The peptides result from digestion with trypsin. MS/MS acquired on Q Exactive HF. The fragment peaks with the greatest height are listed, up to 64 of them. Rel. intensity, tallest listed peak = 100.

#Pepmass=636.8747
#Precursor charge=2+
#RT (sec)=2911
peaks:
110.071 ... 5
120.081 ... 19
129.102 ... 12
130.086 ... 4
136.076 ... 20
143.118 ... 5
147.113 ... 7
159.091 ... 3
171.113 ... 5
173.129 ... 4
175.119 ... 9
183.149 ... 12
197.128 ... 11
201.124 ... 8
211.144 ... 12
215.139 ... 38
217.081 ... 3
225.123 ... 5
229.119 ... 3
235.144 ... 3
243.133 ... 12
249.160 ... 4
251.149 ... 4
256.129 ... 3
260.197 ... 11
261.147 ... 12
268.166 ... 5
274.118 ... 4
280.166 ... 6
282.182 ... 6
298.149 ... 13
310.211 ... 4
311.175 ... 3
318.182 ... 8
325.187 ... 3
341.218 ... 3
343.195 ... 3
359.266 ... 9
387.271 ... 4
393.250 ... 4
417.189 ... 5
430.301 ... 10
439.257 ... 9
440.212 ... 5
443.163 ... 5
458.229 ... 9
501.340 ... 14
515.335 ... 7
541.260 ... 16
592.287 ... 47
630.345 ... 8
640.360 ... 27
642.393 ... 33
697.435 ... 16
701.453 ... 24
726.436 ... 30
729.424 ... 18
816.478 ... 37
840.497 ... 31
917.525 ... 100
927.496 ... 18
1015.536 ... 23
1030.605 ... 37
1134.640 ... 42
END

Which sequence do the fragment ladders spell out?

The precursor m/z of 636.8747 at charge 2+ translates to a neutral mass of 1271.735 Da.

y ladder, starting at 19.018 for water plus a proton, read from the C-terminus:
y1 147.113: +128.095 = K
y2 260.197: +113.084 = L/I
y3 359.266: +99.069 = V
y4 430.301: +71.035 = A
y5 501.340: +71.039 = A
y7 701.453: +200.113 = a mass that would fit L/I + S, or T + V
y8 816.478: +115.025 = D
y9 917.525: +101.047 = T
y10 1030.605: +113.080 = L/I
Delta mass, final y ion to intact peptide (MH+): 242.14 = a mass that would fit E + L/I, or K + N

Reading, N- to C-terminus: [242.14]LTD[200.113]AAVLK (unresolved stretches are given as masses). L stands for leucine or isoleucine, which have the same mass.

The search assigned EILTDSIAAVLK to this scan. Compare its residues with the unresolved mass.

242.14 Da is EI, whose residues add up to 242.127.
200.113 Da is SI, whose residues add up to 200.116.
The peptide's calculated mass is 1271.734 Da.

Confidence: 0.99
Assignments: y1 147.113, y2 260.197, y3 359.266, y4 430.301, y5 501.340, y7 701.453, y8 816.478, y9 917.525, y10 1030.605, b2 243.133, y1-18 129.102, y1-17 130.086, b2-18 225.123, b4-18 439.257, a2 215.139, internal SIAA 343.195